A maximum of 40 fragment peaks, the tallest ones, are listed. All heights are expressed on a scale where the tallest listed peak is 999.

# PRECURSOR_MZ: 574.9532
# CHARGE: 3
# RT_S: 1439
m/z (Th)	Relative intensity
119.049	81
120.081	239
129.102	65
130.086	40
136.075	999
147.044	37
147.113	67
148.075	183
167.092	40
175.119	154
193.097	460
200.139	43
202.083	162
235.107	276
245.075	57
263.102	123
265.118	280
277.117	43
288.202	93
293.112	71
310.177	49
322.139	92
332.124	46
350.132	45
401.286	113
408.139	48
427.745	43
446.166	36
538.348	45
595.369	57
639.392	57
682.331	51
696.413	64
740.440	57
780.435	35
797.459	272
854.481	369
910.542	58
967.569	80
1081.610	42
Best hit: YEDFSNLGTTH[Carbamidomethyl]LLR - 70%
Measured neutral mass: 1721.838 Da
Peak labels:
175.119,y1
288.202,y2
401.286,y3
595.369,y4
696.413,y5
797.459,y6
854.481,y7
427.745,y7(2+)
967.569,y8
1081.610,y9
293.112,b2
408.139,b3
780.435,y6-NH3
265.118,a2
202.083,int SN
235.107,int FS
245.075,int ED
263.102,int DF
332.124,int DFS-H2O
350.132,int DFS
120.081,imm F
136.075,imm Y

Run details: Taxon: Homo sapiens. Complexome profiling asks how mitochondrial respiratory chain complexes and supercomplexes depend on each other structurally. Sample conditions: run type: fraction series; strain: 143B osteosarcoma-derived cybrid; genotype: lacking mitochondrial MT-CO1 (Cox1); extract: blue-native gel slice, in-gel tryptic digest; fraction: 31. Digestion protease: trypsin. MS instrument: Q Exactive | fragmentation: HCD.